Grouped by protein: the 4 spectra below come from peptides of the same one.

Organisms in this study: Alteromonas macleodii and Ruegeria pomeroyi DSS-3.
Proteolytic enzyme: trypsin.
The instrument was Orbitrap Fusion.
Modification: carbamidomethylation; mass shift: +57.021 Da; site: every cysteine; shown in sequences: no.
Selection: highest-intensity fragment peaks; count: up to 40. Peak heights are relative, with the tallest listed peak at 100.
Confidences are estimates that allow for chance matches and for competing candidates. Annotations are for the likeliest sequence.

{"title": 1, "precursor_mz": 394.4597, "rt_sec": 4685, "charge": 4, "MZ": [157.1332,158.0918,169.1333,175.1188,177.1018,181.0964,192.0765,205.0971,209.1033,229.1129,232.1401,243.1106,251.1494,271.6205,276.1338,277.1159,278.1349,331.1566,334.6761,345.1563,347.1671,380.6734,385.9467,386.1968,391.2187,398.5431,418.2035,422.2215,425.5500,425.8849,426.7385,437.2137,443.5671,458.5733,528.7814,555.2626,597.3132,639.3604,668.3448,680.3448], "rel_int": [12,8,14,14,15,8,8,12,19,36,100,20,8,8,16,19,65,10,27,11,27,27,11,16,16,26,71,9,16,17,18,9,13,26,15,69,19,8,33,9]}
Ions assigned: 175.1188 y1; 232.1401 y2; 347.1671 y3; 418.2035 y4; 555.2626 y5; 278.1349 y5++; 668.3448 y6; 334.6761 y6++; 391.2187 y7++; 426.7385 y8++; 528.7814 y10++; 597.3132 y11++; 398.5431 y11+++; 422.2215 y12+++; 158.0918 y1-NH3; 177.1018 internal GF-CO; 205.0971 internal GF; 209.1033 internal AH; 251.1494 internal LH; 276.1338 internal GFA; 437.2137 internal LHAD
Proposed sequence: NPVAHGFAILHADGR
Posterior probability: 99%

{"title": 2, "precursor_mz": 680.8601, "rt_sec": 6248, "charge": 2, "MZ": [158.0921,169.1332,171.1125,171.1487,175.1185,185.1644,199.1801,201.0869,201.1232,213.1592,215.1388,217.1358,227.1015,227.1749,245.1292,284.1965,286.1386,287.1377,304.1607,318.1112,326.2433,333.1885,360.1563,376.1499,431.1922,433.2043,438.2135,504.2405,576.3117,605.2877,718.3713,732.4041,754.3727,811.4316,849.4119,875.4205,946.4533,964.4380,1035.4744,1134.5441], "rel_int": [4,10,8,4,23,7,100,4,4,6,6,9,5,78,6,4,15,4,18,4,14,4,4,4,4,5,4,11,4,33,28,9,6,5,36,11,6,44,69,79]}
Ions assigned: 175.1185 y1; 304.1607 y2; 433.2043 y3; 504.2405 y4; 605.2877 y5; 718.3713 y6; 849.4119 y7; 964.4380 y8; 1035.4744 y9; 1134.5441 y10; 227.1749 b2; 326.2433 b3; 158.0921 y1-NH3; 287.1377 y2-NH3; 199.1801 a2; 171.1125 internal VA; 185.1644 internal IV-CO; 201.0869 internal AE; 213.1592 internal IV; 215.1388 internal LT; 217.1358 internal ML-CO; 245.1292 internal ML; 284.1965 internal IVA; 286.1386 internal VAD; 318.1112 internal ADM; 360.1563 internal DML; 431.1922 internal ADML
Proposed sequence: LIVADMLTAEER
Posterior probability: 99%

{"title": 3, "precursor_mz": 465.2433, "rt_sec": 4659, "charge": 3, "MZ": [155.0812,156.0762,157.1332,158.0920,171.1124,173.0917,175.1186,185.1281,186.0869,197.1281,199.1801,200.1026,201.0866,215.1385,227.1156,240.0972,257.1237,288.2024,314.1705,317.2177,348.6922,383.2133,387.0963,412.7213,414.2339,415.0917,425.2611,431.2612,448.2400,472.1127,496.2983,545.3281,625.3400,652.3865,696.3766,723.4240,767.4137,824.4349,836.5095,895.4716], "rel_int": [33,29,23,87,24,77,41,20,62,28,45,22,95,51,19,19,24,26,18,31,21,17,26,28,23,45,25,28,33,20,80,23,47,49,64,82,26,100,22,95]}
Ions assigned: 175.1186 y1; 288.2024 y2; 425.2611 y3; 496.2983 y4; 625.3400 y5; 696.3766 y6; 348.6922 y6++; 767.4137 y7; 824.4349 y8; 412.7213 y8++; 895.4716 y9; 448.2400 y9++; 186.0869 b2; 257.1237 b3; 240.0972 b3-NH3; 158.0920 a2; 157.1332 internal IA-CO; 185.1281 internal IA; 200.1026 internal AGA; 314.1705 internal AEI
Proposed sequence: NAAEIAGAAEAHLR
Posterior probability: 99%
Probable co-eluting peptide: AEESAAIAGVLHAR [z=3] - 201.0866 b2; 383.2133 y3; 652.3865 y6; 723.4240 y7; 836.5095 y8

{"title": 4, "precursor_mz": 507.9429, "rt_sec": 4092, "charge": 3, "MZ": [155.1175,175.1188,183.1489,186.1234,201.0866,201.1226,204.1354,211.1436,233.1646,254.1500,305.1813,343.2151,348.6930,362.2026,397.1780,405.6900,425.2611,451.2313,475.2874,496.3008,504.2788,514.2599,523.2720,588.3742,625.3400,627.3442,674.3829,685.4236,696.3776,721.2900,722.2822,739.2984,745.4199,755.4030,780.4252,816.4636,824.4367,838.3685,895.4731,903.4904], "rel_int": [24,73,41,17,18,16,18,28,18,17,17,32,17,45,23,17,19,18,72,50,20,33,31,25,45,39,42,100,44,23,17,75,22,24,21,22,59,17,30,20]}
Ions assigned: 175.1188 y1; 425.2611 y3; 496.3008 y4; 625.3400 y5; 696.3776 y6; 348.6930 y6++; 824.4367 y8; 895.4731 y9; 514.2599 b5; 627.3442 b6; 755.4030 b8; 451.2313 internal EAHL
Proposed sequence: KNAAEIAGAAEAHLR
Posterior probability: 99%
Probable co-eluting peptide: VDGHTDNVPLLGTGK [z=3] - 204.1354 y2; 305.1813 y3; 362.2026 y4; 475.2874 y5; 588.3742 y6; 685.4236 y7; 739.2984 b7; 838.3685 b8

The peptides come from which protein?
Metallopeptidase, family M24 (SPO2857, Q5LPJ1, Ruegeria pomeroyi).

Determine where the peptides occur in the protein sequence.
NPVAHGFAILHADGR (218-232), KNAAEIAGAAEAHLR (305-319), NAAEIAGAAEAHLR (306-319), LIVADMLTAEER (552-563).

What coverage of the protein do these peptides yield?
Coverage by residue: 42 of 596 (7%).